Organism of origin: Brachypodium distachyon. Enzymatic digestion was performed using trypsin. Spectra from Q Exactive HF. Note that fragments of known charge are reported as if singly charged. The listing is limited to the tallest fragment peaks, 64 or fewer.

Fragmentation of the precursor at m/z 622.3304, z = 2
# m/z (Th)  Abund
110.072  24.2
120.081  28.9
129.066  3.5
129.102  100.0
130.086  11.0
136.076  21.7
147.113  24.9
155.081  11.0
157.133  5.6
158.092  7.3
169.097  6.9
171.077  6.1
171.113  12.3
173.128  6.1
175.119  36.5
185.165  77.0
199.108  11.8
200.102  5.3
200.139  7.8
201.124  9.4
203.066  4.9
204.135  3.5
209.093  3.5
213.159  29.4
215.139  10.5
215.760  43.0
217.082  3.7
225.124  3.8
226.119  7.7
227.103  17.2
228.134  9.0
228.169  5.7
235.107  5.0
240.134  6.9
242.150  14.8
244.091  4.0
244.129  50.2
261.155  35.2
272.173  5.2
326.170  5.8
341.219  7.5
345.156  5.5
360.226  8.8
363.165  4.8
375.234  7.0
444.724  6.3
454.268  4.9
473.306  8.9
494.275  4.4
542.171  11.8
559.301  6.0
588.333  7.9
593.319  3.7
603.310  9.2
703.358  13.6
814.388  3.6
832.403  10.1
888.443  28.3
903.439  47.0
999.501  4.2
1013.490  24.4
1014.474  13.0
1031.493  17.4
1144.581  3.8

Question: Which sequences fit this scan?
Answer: VLQAQ(+0.98)DDLVNK
Conf.: 0.99

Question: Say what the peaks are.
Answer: 147.113: y1+, 261.155: y2+, 360.226: y3+, 473.306: y4+, 588.333: y5+, 703.358: y6+, 832.403: y7+, 903.439: y8+, 1031.493: y9+, 1144.581: y10+, 213.159: b2+, 341.219: b3+, 129.102: y1-H2O+, 130.086: y1-NH3+, 244.129: y2-NH3+, 814.388: y7-H2O+, 1013.490: y9-H2O+, 1014.474: y9-NH3+, 185.165: a2+, 200.102: QA internal, 242.150: LQ internal